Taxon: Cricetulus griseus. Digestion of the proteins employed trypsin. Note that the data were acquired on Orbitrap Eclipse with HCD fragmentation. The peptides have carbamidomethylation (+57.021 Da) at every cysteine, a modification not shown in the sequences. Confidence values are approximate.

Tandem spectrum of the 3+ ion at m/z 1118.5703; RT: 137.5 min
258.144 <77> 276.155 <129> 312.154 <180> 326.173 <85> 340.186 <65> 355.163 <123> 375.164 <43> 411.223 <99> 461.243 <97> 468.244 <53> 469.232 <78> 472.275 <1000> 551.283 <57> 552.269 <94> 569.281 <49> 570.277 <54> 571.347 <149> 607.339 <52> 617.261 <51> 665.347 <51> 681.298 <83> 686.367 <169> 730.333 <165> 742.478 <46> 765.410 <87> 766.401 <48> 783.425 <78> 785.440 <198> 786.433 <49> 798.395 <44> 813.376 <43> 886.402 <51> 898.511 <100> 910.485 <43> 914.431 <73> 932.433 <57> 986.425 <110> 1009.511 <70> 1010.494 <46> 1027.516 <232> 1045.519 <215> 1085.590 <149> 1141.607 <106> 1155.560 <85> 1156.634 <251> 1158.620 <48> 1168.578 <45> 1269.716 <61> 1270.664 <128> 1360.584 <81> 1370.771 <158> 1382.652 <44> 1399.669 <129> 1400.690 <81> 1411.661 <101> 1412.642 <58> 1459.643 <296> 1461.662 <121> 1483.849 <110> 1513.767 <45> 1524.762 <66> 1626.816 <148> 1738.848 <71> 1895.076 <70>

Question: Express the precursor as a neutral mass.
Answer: The calculation (m/z − 1.00728) × 3 returns 3352.689 Da.

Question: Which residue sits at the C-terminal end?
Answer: K (lysine).

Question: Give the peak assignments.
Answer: 276.155 y2 +EK, 472.275 y4 +PV, 571.347 y5 +V, 686.367 y6 +D, 785.440 y7 +V, 898.511 y8 +I, 1141.607 y10 +NE, 1270.664 y11 +E, 1399.669 y12 +E, 1626.816 y14 +NL, 617.261 b5, 730.333 b6 +L, 932.433 b8 +TT, 1045.519 b9 +L, 1513.767 b13, 258.144 y2-H2O, 1382.652 y12-NH3, 813.376 b7-H2O, 914.431 b8-H2O, 1027.516 b9-H2O, 312.154 int. DVP, 326.173 int. PVE, 340.186 int. LPE, 355.163 int. PEQ, 411.223 int. VDVP, 468.244 int. PEQL, 469.232 int. PELE, 570.277 int. PELET

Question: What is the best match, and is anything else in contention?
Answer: DFPEQLTTLPELETINLEENEIVDVPVEK
Estimated confidence: secure

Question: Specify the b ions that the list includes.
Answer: b5, b6, b8, b9 and b13.

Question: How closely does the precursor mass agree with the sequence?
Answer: Calculated m/z: 1118.5677; error: +2.3 ppm.

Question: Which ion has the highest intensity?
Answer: For m/z 472.275, the assignment is y4: the last 4 residues (PVEK), charge 1+.